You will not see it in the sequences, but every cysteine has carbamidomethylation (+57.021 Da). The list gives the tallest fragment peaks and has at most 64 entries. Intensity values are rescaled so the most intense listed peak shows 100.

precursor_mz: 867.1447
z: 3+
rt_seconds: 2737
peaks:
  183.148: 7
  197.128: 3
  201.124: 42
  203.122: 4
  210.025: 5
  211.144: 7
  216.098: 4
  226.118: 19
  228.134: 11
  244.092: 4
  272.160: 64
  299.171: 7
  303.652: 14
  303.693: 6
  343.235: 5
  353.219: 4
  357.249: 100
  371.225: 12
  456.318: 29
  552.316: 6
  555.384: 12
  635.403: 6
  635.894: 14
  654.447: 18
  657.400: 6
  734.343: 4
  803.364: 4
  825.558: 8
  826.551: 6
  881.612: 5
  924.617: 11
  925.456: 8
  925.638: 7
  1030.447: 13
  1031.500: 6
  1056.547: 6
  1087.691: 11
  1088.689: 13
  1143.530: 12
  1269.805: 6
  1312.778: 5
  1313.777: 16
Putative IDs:
  SIAVQAATNTTDNPQYVK(+43.01)VVVPIK | toss-up
Measured neutral mass: 2598.412 Da
Peaks accounted for: 357.249 = y(3); 272.160 = b(3); 201.124 = b(2); 456.318 = y(4); 226.118 = internal PQ; 654.447 = y(6); 1088.689 = y(9) iso1; 555.384 = y(5); 371.225 = b(4); 228.134 = internal VQ; 924.617 = y(8); 1087.691 = y(9); 825.558 = y(7); 211.144 = internal PI; 183.148 = internal PI-CO; 299.171 = internal AVQ; 552.316 = b(6)-H2O; 1312.778 = y(11); 343.235 = a(4); 216.098 = internal TN; 353.219 = b(4)-H2O; 197.128 = internal VP

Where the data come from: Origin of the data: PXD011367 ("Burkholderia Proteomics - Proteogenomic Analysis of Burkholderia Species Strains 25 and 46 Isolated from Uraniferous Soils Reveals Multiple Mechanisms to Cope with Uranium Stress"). Organism of origin: Burkholderia sp. H5.7(2011). Recorded for this sample: strain: SRS-46; genome: SAMN08567954; material: cells; treatment: untreated (no uranium); dose: 0 µM uranium; time: 1 day; medium: 4 M medium with 0.04% yeast extract. Protein cleavage by trypsin. The instrument in this experiment was Q Exactive.